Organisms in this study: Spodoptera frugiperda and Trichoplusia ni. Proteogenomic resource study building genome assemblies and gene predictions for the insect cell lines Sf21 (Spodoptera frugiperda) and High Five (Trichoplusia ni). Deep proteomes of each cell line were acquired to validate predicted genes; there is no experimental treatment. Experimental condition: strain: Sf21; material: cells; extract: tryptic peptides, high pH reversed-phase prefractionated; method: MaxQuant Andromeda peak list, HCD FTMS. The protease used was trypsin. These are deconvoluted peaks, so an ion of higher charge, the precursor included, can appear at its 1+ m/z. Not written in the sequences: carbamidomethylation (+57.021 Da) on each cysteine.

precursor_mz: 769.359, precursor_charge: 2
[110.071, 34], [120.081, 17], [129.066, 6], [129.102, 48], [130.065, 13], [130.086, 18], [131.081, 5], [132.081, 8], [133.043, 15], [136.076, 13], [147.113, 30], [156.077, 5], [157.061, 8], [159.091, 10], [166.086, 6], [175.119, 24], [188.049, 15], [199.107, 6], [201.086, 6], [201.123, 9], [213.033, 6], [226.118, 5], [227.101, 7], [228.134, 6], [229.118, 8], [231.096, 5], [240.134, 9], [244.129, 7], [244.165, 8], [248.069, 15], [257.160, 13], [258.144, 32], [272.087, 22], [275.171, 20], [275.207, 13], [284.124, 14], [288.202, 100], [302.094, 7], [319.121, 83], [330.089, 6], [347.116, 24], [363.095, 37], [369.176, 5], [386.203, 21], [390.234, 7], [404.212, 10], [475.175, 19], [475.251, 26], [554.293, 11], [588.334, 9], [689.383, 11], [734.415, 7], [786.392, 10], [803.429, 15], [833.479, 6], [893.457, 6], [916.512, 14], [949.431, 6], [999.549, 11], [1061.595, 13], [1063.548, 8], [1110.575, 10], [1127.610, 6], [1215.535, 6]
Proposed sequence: CWQM[+15.9949]LNTLAEQK
Certainty: very high
Theoretical neutral mass: 1536.7065 Da
Matched intensity: 46%
Bond coverage: 10 of 11
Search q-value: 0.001
Precursor neutral mass: 1536.703 Da
Residues the ladder does not order: C1-W2
Fragment annotation:
* 129.102 = y1-18
* 130.086 = y1-17
* 133.043 = a1
* 147.113 = y1
* 159.091 = imm(W)
* 257.160 = y2-18
* 258.144 = y2-17
* 275.171 = y2
* 319.121 = a2
* 347.116 = b2
* 386.203 = y3-18
* 404.212 = y3
* 475.175 = b3
* 475.251 = y4
* 588.334 = y5
* 689.383 = y6
* 786.392 = y7-17
* 803.429 = y7
* 916.512 = y8
* 999.549 = y9-64
* 1063.548 = y9
* 1127.610 = y10-64